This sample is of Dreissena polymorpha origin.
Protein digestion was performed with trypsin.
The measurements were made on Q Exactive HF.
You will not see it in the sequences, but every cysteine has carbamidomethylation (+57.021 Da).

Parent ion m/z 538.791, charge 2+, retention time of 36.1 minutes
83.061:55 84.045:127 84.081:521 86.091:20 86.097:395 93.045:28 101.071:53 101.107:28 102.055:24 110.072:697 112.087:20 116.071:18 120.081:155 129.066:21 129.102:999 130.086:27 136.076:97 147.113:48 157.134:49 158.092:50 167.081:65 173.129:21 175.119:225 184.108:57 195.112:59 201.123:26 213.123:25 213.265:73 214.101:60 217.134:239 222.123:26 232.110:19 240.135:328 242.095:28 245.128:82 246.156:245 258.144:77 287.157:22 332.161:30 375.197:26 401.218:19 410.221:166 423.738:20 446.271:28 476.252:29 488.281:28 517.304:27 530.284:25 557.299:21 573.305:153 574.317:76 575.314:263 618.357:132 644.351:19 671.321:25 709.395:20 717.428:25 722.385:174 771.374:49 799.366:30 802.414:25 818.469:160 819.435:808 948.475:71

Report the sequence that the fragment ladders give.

Neutral precursor mass: 1075.567 Da, from m/z 538.791 at charge 2+.

The y series is read from the C-terminus and starts from water plus a proton (19.018):
y1 175.119: +156.101 = R
y2 246.156: +71.037 = A
y3 375.197: +129.041 = E
y4 488.281: +113.084 = L/I
y5 575.314: +87.033 = S
y6 722.385: +147.071 = F
y7 819.435: +97.050 = P
y8 948.475: +129.040 = E
Spacing between the final y ion and MH+: 128.10 = K

The peptide that matches is KEPFSIEAR, with a calculated mass of 1075.566 Da. The mass differences alone cannot distinguish L from I.

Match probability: 99%
Peak assignments: 84.045 -> immonium E-H2O, 84.081 -> immonium K-NH3, 86.097 -> immonium L/I, 101.107 -> a1, 102.055 -> immonium E, 112.087 -> immonium R-NH3, 120.081 -> immonium F, 158.092 -> y1-NH3, 173.129 -> int(SI-CO), 175.119 -> y1, 201.123 -> int(SI), 217.134 -> int(PF-CO), 240.135 -> b2-H2O, 245.128 -> int(PF), 246.156 -> y2, 258.144 -> b2, 332.161 -> int(PFS), 375.197 -> y3, 401.218 -> y7-H2O++, 410.221 -> y7++, 488.281 -> y4, 557.299 -> y5-H2O, 575.314 -> y5, 722.385 -> y6, 802.414 -> y7-NH3, 819.435 -> y7, 948.475 -> y8